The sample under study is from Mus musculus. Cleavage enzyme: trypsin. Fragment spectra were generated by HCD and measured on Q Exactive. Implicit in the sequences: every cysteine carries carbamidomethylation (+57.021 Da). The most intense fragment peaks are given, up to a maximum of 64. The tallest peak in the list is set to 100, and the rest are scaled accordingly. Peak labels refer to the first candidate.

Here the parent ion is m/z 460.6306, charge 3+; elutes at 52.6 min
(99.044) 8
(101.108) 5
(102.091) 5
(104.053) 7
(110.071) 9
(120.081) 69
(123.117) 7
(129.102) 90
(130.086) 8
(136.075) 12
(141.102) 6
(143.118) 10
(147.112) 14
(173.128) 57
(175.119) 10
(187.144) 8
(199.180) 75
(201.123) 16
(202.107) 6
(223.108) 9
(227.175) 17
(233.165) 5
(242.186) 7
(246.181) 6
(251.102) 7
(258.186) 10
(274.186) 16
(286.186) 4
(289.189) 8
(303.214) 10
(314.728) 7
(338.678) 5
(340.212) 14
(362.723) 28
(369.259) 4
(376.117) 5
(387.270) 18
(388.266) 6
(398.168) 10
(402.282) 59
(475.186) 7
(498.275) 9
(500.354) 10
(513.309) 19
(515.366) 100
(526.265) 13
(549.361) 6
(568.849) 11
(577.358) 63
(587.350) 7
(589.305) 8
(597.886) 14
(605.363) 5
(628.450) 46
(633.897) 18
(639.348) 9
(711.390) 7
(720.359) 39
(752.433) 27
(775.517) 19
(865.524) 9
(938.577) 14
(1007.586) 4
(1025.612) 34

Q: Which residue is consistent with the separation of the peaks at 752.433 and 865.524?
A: Gap: 113.091 | Match: leucine or isoleucine (L/I) | Residue mass: 113.084

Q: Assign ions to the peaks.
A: 147.112 [y1+], 303.214 [y2+], 402.282 [y3+], 515.366 [y4+], 258.186 [y4++], 628.450 [y5+], 314.728 [y5++], 775.517 [y6+], 388.266 [y6++], 938.577 [y7+], 1025.612 [y8+], 513.309 [y8++], 577.358 [y9++], 633.897 [y10++], 227.175 [b2+], 605.363 [b5+], 752.433 [b6+], 865.524 [b7+], 129.102 [y1-H2O+], 130.086 [y1-NH3+], 286.186 [y2-NH3+], 568.849 [y9-NH3++], 587.350 [b5-H2O+], 199.180 [a2+], 223.108 [int(SY-CO)], 242.186 [int(IK)], 251.102 [int(SY)], 369.259 [int(IVR)], 398.168 [int(SYF)], 526.265 [int(KSYF)], 101.108 [K immonium], 120.081 [F immonium], 136.075 [Y immonium]

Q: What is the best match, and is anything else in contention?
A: {"LIKSYFLIVRK": "very strong, 99%"}

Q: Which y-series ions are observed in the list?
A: y1, y2, y3, y4, y5, y6, y7, y8, y9 and y10.

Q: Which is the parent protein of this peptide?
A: Dynamin-1-like protein (Dnm1l, Q8K1M6), residues 650 to 660.